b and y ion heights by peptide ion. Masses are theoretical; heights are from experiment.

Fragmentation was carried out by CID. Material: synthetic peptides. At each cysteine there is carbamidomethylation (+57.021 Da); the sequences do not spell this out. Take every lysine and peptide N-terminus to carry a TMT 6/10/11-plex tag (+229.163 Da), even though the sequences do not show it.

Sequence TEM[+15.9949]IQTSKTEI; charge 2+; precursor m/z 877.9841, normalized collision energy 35
460.260	20	b2
697.392	20	b8 2+
747.916	20	b9 2+
812.437	100	b10 2+
848.439	20	b5
907.530	20	y6
1035.588	20	y7

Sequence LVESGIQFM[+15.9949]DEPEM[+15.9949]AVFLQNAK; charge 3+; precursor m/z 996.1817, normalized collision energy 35
343.254	14	b1
345.211	5	y4 2+
376.276	43	y1
401.753	3	y5 2+
442.323	8	b2
447.313	22	y2
475.287	5	y6 2+
560.340	8	y8 2+
561.356	54	y3
571.365	19	b3
633.858	8	y9 2+
658.397	8	b4
689.414	59	y4
698.379	11	y10 2+
715.419	11	b5
746.905	89	y11 2+
802.498	51	y5
811.427	3	y12 2+
828.503	43	b6
868.940	14	y13 2+
942.458	76	y14 2+
949.567	100	y6
956.561	32	b7
1015.992	11	y15 2+
1048.635	22	y7
1080.021	14	y16 2+
1103.630	16	b8
1119.672	16	y8
1165.074	3	y18 2+
1208.590	5	y19 2+
1250.665	22	b9
1273.111	14	y20 2+
1322.645	11	y21 2+
1365.692	22	b10
1492.803	16	y11
1494.735	100	b11
1720.830	5	b13

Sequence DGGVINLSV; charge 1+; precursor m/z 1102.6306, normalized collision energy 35
345.197	11	b1
402.219	3	b2
459.240	13	b3
558.308	33	b4
644.398	2	y6
671.393	40	b5
758.441	5	y8
785.435	71	b6
898.520	100	b7
985.552	58	b8

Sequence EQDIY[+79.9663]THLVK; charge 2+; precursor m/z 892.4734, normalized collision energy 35
359.213	12	b1
376.276	100	y1
475.344	34	y2
487.271	13	b2
588.428	20	y3
598.763	3	b7 2+
602.298	64	b3
655.305	7	b8 2+
704.839	7	b9 2+
713.371	2	y9 2+
715.382	20	b4
725.487	13	y4
826.535	25	y5
958.412	7	b5
1059.460	4	b6
1069.564	14	y6
1182.649	42	y7
1196.519	14	b7
1297.675	9	y8
1309.603	20	b8
1408.671	39	b9
1425.734	5	y9

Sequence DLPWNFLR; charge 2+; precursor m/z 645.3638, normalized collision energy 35
288.203	3	y2
345.197	100	b1
435.271	5	y3
458.281	64	b2
549.314	8	y4
555.334	8	b3
735.394	5	y5
741.413	16	b4
832.446	90	y6
855.456	47	b5
945.531	88	y7
1002.525	35	b6
1115.609	39	b7

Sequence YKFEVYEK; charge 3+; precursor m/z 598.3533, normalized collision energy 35
188.642	5	y1 2+
375.749	11	b2 2+
376.276	29	y1
393.234	3	b1
448.750	3	y5 2+
449.284	5	b3 2+
505.318	21	y2
513.805	100	b4 2+
522.284	24	y6 2+
563.339	50	b5 2+
644.871	26	b6 2+
668.382	34	y3
700.913	18	y7 2+
709.392	18	b7 2+
767.450	29	y4
896.493	5	y5
897.560	3	b3
1043.561	5	y6
1125.671	3	b5